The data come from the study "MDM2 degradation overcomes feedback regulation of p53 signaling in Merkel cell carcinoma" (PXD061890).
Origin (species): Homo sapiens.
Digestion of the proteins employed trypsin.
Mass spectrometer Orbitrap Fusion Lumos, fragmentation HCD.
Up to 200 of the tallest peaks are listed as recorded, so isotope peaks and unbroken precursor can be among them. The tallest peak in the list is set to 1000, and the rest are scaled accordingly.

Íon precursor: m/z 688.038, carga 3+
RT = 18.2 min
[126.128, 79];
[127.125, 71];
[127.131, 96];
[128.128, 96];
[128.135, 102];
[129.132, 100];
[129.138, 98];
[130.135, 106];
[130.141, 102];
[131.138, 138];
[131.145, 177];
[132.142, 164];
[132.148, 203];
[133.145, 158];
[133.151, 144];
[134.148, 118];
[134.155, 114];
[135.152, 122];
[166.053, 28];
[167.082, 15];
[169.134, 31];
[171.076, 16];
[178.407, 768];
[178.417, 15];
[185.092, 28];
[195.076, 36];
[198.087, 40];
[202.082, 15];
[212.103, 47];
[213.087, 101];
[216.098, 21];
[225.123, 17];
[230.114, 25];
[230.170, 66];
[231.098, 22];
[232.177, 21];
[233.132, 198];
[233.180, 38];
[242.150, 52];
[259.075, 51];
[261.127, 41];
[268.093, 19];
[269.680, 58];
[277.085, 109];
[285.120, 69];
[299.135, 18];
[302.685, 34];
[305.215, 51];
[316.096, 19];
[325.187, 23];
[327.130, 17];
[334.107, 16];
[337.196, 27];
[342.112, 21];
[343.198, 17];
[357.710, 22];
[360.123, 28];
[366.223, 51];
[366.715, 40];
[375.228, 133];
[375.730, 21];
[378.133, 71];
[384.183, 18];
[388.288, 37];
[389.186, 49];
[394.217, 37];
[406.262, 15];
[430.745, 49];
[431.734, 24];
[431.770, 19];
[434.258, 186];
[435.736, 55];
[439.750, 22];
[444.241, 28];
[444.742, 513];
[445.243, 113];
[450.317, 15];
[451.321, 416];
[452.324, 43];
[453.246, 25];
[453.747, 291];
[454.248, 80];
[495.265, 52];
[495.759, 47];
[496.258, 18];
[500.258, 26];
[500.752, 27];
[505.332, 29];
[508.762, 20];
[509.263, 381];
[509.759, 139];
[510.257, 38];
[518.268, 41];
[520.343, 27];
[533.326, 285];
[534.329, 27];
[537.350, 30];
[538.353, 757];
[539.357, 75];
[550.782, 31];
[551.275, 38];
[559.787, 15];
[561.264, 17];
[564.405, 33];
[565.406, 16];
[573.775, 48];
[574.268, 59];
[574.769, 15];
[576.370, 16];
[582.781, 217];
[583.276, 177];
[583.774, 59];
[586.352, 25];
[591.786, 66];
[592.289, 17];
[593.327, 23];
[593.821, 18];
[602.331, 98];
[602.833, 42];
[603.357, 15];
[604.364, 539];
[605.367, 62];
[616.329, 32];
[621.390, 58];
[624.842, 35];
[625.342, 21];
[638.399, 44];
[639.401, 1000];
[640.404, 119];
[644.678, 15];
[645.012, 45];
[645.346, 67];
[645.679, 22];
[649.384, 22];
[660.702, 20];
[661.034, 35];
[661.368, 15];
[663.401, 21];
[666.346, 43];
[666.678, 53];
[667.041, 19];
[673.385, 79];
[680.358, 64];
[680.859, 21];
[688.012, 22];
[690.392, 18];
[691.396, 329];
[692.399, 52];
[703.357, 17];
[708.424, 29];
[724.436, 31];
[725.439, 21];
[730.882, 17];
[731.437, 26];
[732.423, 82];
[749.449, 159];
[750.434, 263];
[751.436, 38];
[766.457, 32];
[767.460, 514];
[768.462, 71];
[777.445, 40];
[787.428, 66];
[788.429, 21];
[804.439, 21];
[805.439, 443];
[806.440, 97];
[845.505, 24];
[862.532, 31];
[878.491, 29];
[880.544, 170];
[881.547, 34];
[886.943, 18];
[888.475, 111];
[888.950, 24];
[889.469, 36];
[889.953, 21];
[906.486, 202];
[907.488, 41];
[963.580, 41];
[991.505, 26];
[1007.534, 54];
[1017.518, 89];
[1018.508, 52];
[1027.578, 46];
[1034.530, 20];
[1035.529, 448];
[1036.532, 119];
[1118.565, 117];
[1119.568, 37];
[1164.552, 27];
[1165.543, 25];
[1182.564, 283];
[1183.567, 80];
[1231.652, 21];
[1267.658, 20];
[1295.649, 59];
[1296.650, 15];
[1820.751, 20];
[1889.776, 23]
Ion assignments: 126.13 tag reporter, 127.13 tag reporter, 127.13 tag reporter, 128.13 tag reporter, 128.14 tag reporter, 129.13 tag reporter, 129.14 tag reporter, 130.14 tag reporter, 130.14 tag reporter, 131.14 tag reporter, 131.15 tag reporter, 132.14 tag reporter, 132.15 tag reporter, 133.15 tag reporter, 133.15 tag reporter, 134.15 tag reporter, 134.16 tag reporter, 135.15 tag reporter, 198.09 int NT-H2O, 202.08 int SN, 212.10 int QT-H2O, 213.09 int TE-H2O, 216.10 int NT, 230.11 int QT, 231.10 int TE, 233.13 int M[+15.9949]I-CO, 242.15 int IQ, 259.08 int EM[+15.9949]-H2O, 261.13 int M[+15.9949]I, 269.68 y2²⁺, 277.09 int EM[+15.9949], 305.22 whole tag, 325.19 int IQT-H2O, 343.20 int IQT, 360.12 int TEM[+15.9949]-H2O, 375.23 y4-H2O²⁺, 375.73 y4-H2O²⁺ 13C, 378.13 int TEM[+15.9949], 389.19 int M[+15.9949]IQ, 406.26 a1, 431.77 y5-H2O²⁺, 434.26 b1, 451.32 y1, 452.32 y1 13C, 505.33 a2, 520.34 y2-H2O, 533.33 b2, 534.33 b2 13C, 538.35 y2, 539.36 y2 13C, 576.37 a3, 586.35 b3-H2O, 604.36 b3, 605.37 b3 13C, 621.39 y3-H2O, 639.40 y3, 640.40 y3 13C, 663.40 a4, 673.39 b4-H2O, 691.40 b4, 692.40 b4 13C, 749.45 y4-H2O, 750.43 y4-NH3, 751.44 y4-NH3 13C, 767.46 y4, 768.46 y4 13C, 777.45 a5, 787.43 b5-H2O, 788.43 b5-H2O 13C, 805.44 b5, 806.44 b5 13C, 862.53 y5-H2O, 878.49 a6, 880.54 y5, 881.55 y5 13C, 888.48 b6-H2O, 906.49 b6, 907.49 b6 13C, 963.58 y6-CH4SO, 1007.53 a7, 1017.52 b7-H2O, 1018.51 b7-NH3, 1027.58 y6, 1035.53 b7, 1036.53 b7 13C, 1118.57 b8-CH4SO, 1119.57 b8-CH4SO 13C, 1164.55 b8-H2O, 1182.56 b8, 1183.57 b8 13C, 1231.65 b9-CH4SO, 1267.66 a9, 1295.65 b9, 1296.65 b9 13C
Call: [+304.2071]-EVASNTEM[+15.9949]IQTSK[+304.2071]
Posterior probability: 0.99
Other possibilities: nothing close
PTMs: a TMTpro tag on the N-terminus, oxidation on M8 and a TMTpro tag on K13 | Theoretical neutral mass: 2061.0909 Da | Stretches of unproven order: none